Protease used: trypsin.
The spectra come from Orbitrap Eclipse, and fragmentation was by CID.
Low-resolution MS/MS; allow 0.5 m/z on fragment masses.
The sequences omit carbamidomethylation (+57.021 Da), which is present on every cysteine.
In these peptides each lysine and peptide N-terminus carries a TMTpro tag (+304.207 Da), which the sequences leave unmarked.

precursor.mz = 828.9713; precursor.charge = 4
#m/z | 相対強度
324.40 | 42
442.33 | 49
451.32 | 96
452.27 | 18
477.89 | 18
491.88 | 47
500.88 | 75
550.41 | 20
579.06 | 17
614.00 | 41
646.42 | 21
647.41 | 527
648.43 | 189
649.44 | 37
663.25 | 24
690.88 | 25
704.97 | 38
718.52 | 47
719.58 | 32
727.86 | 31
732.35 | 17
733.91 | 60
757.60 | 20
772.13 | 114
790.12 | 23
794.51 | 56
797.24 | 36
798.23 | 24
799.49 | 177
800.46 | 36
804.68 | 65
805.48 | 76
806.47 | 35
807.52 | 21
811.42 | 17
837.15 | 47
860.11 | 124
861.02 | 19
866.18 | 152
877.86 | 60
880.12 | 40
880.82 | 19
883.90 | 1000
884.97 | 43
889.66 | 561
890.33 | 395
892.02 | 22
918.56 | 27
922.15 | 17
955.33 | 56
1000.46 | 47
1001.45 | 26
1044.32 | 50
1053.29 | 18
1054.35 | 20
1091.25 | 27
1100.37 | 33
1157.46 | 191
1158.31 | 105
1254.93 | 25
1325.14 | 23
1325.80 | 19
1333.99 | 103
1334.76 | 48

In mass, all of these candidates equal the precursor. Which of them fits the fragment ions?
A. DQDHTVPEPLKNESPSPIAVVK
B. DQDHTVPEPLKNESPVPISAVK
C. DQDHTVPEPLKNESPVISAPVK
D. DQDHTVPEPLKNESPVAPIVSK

Option C, DQDHTVPEPLKNESPVISAPVK.

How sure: confident, 99%
Assignments:
* 451.32 = y1
* 550.41 = y2
* 647.41 = y3
* 324.40 = y3^2+
* 718.52 = y4
* 805.48 = y5
* 918.56 = y6
* 1044.32 = y14^2+
* 1157.46 = y16^2+
* 772.13 = y16^3+
* 663.25 = b3
* 1000.46 = b6
* 614.00 = b8^2+
* 1254.93 = b17^2+
* 866.18 = b18^3+
* 1333.99 = b19^2+
* 889.66 = b19^3+
* 799.49 = b16^3+ or y17-NH3^3+
* 860.11 = b18-H2O^3+ or b18-NH3^3+
* 452.27 = y1 13C
* 648.43 = y3 13C
* 806.47 = y5 13C
* 1001.45 = b6 13C